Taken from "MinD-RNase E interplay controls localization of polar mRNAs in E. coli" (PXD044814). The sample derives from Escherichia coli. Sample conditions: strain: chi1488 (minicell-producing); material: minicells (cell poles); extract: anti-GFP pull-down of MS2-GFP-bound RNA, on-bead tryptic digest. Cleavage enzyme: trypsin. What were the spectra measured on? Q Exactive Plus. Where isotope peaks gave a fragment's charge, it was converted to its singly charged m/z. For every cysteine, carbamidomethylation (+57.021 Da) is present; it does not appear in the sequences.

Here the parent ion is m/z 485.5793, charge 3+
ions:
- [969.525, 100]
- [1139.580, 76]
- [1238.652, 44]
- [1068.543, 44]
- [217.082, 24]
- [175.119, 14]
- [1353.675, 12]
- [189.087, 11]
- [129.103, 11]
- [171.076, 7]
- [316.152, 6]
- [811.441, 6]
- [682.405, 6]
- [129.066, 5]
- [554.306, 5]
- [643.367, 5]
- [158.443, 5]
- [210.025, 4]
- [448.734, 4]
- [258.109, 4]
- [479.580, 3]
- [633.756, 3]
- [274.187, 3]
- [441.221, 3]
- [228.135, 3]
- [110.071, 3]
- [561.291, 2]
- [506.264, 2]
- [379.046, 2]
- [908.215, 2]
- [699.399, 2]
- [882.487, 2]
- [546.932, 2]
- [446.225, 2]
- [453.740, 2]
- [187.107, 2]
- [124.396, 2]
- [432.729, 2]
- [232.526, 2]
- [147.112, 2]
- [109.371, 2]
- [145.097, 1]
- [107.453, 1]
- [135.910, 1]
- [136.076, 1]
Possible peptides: {"TDVAGEAEKLHER": 0.99}
Calculated monoisotopic mass: 1453.7161 Da; Precursor mass error: -0.0 ppm; Backbone bonds with an ion: 11 of 12; Source protein: Zinc chaperone YjiA (yjiA, P24203); Protein's organism: Escherichia coli; Residues the ladder does not order: H11-E12
Interpreted peaks: 175.119: y1, 441.221: y3, 554.306: y4, 682.405: y5, 811.441: y6, 882.487: y7, 506.264: y8(2+), 1068.543: y9, 1139.580: y10, 1238.652: y11, 1353.675: y12, 217.082: b2, 316.152: b3, 561.291: y10-H2O(2+), 189.087: a2, 479.580: p-H2O(3+), 129.066: AG internal, 228.135: VAG internal, 258.109: AGE internal, 110.071: Imm-H